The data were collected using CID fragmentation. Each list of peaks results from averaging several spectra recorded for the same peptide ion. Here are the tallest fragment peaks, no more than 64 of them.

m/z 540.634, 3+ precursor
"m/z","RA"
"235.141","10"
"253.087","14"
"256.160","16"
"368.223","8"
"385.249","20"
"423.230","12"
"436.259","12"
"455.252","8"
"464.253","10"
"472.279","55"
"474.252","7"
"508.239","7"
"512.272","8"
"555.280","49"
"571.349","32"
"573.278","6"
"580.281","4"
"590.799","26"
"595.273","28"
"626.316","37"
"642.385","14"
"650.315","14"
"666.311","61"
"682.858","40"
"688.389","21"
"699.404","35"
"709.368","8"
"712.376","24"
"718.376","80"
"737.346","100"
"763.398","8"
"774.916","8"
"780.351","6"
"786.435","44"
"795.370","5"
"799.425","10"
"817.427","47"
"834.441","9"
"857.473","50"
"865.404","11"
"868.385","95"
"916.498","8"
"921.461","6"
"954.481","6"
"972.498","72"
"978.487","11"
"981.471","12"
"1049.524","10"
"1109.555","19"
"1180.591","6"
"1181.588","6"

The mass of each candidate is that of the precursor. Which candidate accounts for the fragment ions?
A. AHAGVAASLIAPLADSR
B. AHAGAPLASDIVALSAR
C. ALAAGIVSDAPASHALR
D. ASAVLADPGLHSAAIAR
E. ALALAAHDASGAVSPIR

ALALAAHDASGAVSPIR, listed as E.

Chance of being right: 99%
Annotation: [(718.376, "y15²⁺"), (972.498, "y10"), (472.279, "y4"), (857.473, "y9"), (555.280, "y11²⁺"), (786.435, "y8"), (682.858, "y14²⁺"), (626.316, "y13²⁺"), (699.404, "y7"), (571.349, "y5"), (590.799, "y12²⁺"), (385.249, "y3"), (1109.555, "y11"), (256.160, "b3"), (253.087, "int(HD)"), (642.385, "y6"), (978.487, "b11"), (1049.524, "b12"), (834.441, "b9"), (709.368, "y15-H2O²⁺"), (763.398, "b8"), (368.223, "y3-NH3"), (455.252, "y4-NH3"), (774.916, "y16²⁺"), (954.481, "y10-H2O"), (921.461, "b10"), (1181.588, "y12 isotope"), (1180.591, "y12")]